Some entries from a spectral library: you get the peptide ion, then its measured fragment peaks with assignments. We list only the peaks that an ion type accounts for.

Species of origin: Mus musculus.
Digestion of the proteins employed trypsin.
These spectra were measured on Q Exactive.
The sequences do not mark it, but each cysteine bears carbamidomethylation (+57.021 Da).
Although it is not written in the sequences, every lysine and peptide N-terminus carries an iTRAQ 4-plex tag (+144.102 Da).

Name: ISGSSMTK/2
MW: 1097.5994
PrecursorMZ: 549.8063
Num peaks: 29
145.1080 874 intact tag
214.0820 29 int SGS-H2O
230.1980 170 a1
232.0930 21 int SGS
258.1930 174 b1
291.2150 670 y1
345.2250 50 b2
374.2520 58 a3
392.2620 629 y2
402.2470 79 b3
461.2840 46 a4
471.2680 69 b4-H2O
489.2800 86 b4
523.3030 225 y3
540.8020 78 prec-H2O²⁺
558.3000 129 b5-H2O
576.3110 110 b5
592.3250 35 y4-H2O
610.3350 234 y4
679.3580 56 y5-H2O
689.3400 55 b6-H2O
697.3710 138 y5
707.3540 33 b6
736.3790 34 y6-H2O
754.3890 279 y6
790.3910 23 b7-H2O
808.4000 29 b7
823.4110 133 y7-H2O
841.4200 999 y7
ID confidence: secure, 99%

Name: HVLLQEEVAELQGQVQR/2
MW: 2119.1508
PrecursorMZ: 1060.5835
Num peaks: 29
110.0710 84 imm. H
145.1090 440 intact tag
158.0920 169 y1-NH3
175.1190 456 y1
201.0870 88 int AE
228.1330 116 int QV
254.1720 100 a1
258.1100 99 int QE
282.1680 729 b1
286.1500 189 y2-NH3
303.1770 149 y2
353.2420 184 a2
381.2350 999 b2
466.3260 192 a3
494.3210 789 b3
587.3260 157 y5
607.4050 214 b4
828.4660 373 y7
993.5490 101 b7
1028.5500 290 y9
1127.6140 381 y10
1256.6580 295 y11
1385.7040 139 y12
1386.7040 139 y12 13C
1496.7360 152 y13-NH3
1513.7600 262 y13
1626.8550 143 y14
1739.9290 130 y15
1740.9301 222 y15 13C
ID confidence: secure, 99%

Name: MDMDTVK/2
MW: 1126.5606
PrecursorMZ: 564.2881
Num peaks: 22
145.1080 402 intact tag
219.0800 29 int DM-CO
247.0740 52 int DM
248.1540 70 a1
276.1490 80 b1
291.2150 999 y1
348.1230 30 int MDT
390.2830 202 y2
391.1770 342 b2
463.1500 36 int DMDT
491.3310 401 y3
494.2190 36 a3
522.2170 60 b3
555.2770 35 prec-H2O²⁺
606.3590 122 y4
637.2440 322 b4
720.2820 121 b5-H2O
737.3990 185 y5
738.2930 79 b5
819.3500 36 b6-H2O
837.3630 39 b6
852.4260 217 y6
ID confidence: secure, 99%

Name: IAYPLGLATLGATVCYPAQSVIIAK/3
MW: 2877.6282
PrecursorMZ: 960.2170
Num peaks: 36
101.0710 75 imm. Q
133.0430 100 imm. C(cam)
136.0760 240 imm. Y
145.1090 173 intact tag
169.0970 104 int PA
171.1120 91 int LG
212.1030 91 int GAT-H2O
230.1130 59 int GAT
268.1650 123 int PLG
272.1600 58 int TLG
291.2140 469 y1
297.1550 469 int PAQ
329.2310 182 b2
343.1970 60 int GLAT
345.2250 61 y2-NH3
362.2520 558 y2
384.1860 203 int PAQS
458.3090 134 y3-NH3
464.2990 347 a3
475.3350 518 y3
483.2560 155 int PAQSV
492.2930 999 b3
588.4200 301 y4
596.3400 108 int PAQSVI
687.4880 117 y5
702.4300 225 b5
759.4530 951 b6
774.5180 190 y6
844.5430 78 a7
872.5360 412 b7
902.5740 76 y7
943.5730 245 b8
1026.6100 336 b9-H2O
1044.6210 153 b9
1070.6700 347 y9
1157.6980 59 b10
ID confidence: secure, 99%

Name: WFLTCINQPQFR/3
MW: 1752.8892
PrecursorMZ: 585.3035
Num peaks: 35
101.0710 37 imm. Q
120.0810 27 imm. F
133.0430 235 imm. C(cam)
145.1080 71 intact tag
158.0920 45 y1-NH3
175.1190 177 y1
198.1240 40 int QP-CO
226.1180 178 int QP
228.1340 28 int IN
243.1090 53 int NQ
262.0860 31 int TC
274.1530 79 y4²⁺
303.1930 32 a1
305.1610 60 y2-NH3
322.1870 124 y2
331.1880 249 b1
373.1850 43 int PQF
433.2180 66 y3-NH3
450.2430 98 y3
478.2570 451 b2
530.2720 133 y4-NH3
547.2980 999 y4
563.3460 107 a3
591.3410 447 b3
658.3310 141 y5-NH3
674.3780 490 b4-H2O
675.3570 177 y5
692.3890 104 b4
772.3740 176 y6-NH3
789.4000 451 y6
824.4280 43 a5
834.4090 79 b5-H2O
852.4190 113 b5
885.4560 34 y7-NH3
902.4850 81 y7
ID confidence: secure, 99%